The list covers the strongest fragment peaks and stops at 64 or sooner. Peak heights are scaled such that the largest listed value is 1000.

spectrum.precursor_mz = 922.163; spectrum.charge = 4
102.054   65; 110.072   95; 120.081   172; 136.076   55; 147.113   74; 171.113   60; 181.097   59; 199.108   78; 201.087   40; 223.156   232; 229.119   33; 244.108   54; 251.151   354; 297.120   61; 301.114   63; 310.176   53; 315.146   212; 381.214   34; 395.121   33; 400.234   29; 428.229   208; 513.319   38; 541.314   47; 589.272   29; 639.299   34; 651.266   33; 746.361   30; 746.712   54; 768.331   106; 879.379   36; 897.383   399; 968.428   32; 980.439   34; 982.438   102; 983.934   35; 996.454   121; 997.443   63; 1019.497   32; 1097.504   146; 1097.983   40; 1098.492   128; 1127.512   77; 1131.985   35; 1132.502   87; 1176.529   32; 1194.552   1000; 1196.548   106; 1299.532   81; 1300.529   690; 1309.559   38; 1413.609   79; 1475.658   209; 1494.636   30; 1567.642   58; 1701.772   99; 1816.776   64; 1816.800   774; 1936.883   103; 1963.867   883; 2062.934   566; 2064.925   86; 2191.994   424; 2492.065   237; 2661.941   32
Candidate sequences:
1) HLPM(ox)VQEEFPHNPEDFVEANDPTVEEEEAYK	almost certain, 99%
Modifications: oxidation on M4 | Chemical formula: C162H233N39O58S | Bonds covered: 15 of 30 | Measured neutral mass: 3684.623 Da | Order not shown by the fragments: H1-L2, P3-F9, P10-E14, A19-D21
Annotation: 1194.552 y10, 1963.867 b16, 1816.800 b15, 2062.934 b17, 2191.994 b18, 897.383 y7, 251.151 b2, 2492.065 b21, 223.156 a2, 120.081 imm F, 1097.504 y9, 996.454 y8, 982.438 b16++, 1701.772 b14, 110.072 imm H, 199.108 int(PT), 1127.512 b9, 147.113 y1, 102.054 imm E, 301.114 int(AND), 171.113 int(PT-CO), 181.097 int(PT-H2O), 136.076 imm Y, 310.176 y2, 201.087 int(EA), 879.379 y7-H2O, 983.934 y17-H2O++, 639.299 y5, 381.214 y3, 229.119 int(VE), 589.272 y10-NH3++

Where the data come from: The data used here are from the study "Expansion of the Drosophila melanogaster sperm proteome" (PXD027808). The origin of the sample is Drosophila melanogaster. Conditions of this sample: strain: w1118; material: sperm from seminal vesicles; time: 7 days old; medium: cornmeal medium. Cleaved with trypsin. The instrument was Q Exactive.